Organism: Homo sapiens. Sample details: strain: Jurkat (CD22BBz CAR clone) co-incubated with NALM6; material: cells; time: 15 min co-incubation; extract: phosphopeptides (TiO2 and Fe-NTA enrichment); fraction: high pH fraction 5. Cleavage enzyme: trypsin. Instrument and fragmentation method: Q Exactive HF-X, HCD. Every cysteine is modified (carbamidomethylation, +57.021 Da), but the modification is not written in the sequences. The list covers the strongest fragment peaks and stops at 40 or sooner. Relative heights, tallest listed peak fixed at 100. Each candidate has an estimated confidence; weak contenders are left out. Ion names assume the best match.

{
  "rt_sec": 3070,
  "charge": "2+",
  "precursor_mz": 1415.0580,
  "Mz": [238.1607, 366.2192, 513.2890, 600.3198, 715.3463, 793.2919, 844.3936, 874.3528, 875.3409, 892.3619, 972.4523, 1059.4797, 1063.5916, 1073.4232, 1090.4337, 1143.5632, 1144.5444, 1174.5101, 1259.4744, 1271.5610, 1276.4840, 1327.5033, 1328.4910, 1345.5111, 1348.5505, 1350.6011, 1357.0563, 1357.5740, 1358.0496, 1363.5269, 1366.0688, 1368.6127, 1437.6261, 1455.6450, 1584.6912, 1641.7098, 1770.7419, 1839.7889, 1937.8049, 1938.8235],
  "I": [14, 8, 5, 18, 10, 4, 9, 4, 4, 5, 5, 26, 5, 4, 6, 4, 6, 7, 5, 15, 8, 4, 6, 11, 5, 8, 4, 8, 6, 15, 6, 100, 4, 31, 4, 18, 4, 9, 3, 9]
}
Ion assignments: y2 238.16 | y3 366.22 | y4 513.29 | y5 600.32 | y6 715.35 | y7 844.39 | y8 972.45 | y9 1059.48 | y10 1174.51 | y11 1271.56 | y12 1368.61 | y13 1455.65 | y14 1584.69 | y15 1641.71 | y16 1770.74 | b9 793.29 | b10 892.36 | y12-H2O 1350.60 | y13-H2O 1437.63 | y17-H3PO4 1839.79 | y25-NH3++ 1327.50 | b10-H2O 874.35 | b10-NH3 875.34 | b12-H3PO4 1090.43 | b14-H3PO4 1276.48 | b15-H3PO4 1363.53 | prec-H3PO4++ 1366.07
Rank 1: GTSDSSSGNVS[Phospho]EGESPPDSQEDSFQGR[Label:13C(6)] (prob. 0.99)
Intensity explained: 82%; Cleavages seen: 17 of 26; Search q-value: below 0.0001; Protein: PHD finger protein 10 (PHF10, Q8WUB8); Species: Homo sapiens; Measured neutral mass: 2828.101 Da; Order not fixed by the main ion series: G1-N9, G26-R27